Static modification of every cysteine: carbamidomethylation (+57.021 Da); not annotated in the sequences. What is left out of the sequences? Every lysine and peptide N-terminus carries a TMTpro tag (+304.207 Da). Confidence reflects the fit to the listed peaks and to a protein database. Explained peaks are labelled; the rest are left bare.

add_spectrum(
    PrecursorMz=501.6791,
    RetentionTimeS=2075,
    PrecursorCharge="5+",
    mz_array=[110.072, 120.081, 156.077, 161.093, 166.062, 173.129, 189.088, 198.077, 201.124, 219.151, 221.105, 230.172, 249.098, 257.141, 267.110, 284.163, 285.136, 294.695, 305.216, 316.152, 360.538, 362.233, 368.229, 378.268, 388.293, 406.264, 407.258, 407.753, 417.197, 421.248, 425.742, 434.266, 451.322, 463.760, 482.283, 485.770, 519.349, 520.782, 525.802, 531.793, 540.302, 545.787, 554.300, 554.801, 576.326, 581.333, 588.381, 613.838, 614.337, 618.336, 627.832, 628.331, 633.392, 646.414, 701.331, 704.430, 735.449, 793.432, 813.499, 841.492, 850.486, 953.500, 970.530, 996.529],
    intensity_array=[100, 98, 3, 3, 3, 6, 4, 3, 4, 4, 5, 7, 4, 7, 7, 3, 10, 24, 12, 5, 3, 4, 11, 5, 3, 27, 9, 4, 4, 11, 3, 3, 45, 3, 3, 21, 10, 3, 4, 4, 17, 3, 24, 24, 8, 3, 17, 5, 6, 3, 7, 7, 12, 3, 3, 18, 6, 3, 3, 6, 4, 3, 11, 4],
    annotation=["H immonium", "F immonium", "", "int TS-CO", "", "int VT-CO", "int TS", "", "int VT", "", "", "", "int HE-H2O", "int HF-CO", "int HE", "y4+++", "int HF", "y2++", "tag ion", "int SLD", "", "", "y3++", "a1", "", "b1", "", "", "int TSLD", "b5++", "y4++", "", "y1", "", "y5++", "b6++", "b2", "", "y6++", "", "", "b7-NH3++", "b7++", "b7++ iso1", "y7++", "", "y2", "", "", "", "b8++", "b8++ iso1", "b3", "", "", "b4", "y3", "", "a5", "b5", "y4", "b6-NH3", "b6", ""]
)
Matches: {"TLNAHEHFVTSLDFHK": "99%"}
PTMs: only the fixed ones
Chemical formula: C102[13C]14H176N26[15N]4O31
Matched intensity: 84%
Bond coverage: 15 of 15
Protein: Platelet-activating factor acetylhydrolase IB subunit beta (Pafah1b1, P63005)
Residues: 375-390
Organism: Mus musculus
Stretches of unproven order: none

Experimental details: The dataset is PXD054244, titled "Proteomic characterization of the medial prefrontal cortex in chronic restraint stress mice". The specimen is from Mus musculus. Enzyme used for proteolysis: trypsin. MS instrument: Orbitrap Fusion Lumos.